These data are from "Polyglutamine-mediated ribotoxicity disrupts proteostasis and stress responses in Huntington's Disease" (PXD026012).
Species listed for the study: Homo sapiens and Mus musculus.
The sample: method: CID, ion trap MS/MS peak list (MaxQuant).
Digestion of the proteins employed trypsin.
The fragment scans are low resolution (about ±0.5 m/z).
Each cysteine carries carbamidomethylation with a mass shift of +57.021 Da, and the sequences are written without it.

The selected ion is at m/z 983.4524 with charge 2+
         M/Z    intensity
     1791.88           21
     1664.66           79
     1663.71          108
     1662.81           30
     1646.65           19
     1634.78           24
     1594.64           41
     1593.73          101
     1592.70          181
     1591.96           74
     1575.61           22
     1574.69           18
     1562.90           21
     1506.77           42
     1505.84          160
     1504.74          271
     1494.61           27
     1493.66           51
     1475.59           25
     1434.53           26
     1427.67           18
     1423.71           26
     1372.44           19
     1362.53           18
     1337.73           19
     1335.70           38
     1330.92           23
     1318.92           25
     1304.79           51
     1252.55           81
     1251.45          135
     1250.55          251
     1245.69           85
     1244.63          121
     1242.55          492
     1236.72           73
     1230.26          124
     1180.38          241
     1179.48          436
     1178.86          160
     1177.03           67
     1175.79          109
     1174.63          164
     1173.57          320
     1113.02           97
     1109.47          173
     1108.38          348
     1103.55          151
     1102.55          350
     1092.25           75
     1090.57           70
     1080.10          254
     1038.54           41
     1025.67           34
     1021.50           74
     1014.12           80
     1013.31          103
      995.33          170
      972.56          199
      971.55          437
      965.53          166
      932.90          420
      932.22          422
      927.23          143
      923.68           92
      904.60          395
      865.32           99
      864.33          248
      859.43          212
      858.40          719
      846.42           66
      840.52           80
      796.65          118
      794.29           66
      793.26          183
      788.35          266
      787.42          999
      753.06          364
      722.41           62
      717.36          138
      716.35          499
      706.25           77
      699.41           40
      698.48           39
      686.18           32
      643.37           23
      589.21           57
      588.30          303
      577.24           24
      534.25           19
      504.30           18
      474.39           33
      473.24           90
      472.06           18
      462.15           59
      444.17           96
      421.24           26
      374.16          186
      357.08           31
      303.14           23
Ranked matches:
* (carb)-DESSPYAAMLAAQDVAQR (highly likely)
Mods: carbamylation on the N-terminus
Precursor error: +0.2 ppm
Bond coverage: 15 of 17
Peak labels: y7 787.42, y8 858.40, y6 716.35, y9 971.55, b11 1179.48, y17^2+ 904.60, y14^2+ 753.06, y10 1102.55, b10 1108.38, y11 1173.57, y5 588.30, y14 1504.74, y7 iso1 788.35, b12 1250.55, b8 864.33, b11 iso1 1180.38, y8 iso1 859.43, y9 iso1 972.56, y3 374.16, b7 793.26, b15 1592.70, b10 iso1 1109.47, b9 995.33, y11 iso1 1174.63, y14 iso1 1505.84, y10 iso1 1103.55, y6 iso1 717.36, b12 iso1 1251.45, y12 1244.63, y15^2+ 796.65, b16 1663.71, b15 iso1 1593.73, b8 iso1 865.32, b4-H2O 444.17, y4 473.24, y12 iso1 1245.69, y8-H2O 840.52, b16 iso1 1664.66, b10-H2O 1090.57, b8-H2O 846.42, b7 iso1 794.29, b4 462.15, y5 iso1 589.21, b14 1493.66, y6-NH3 699.41, y6-H2O 698.48, y4 iso1 474.39, b3-H2O 357.08, b14 iso1 1494.61, b14-H2O 1475.59, y2 303.14, b15-NH3 1575.61, b17 1791.88, b16-NH3 1646.65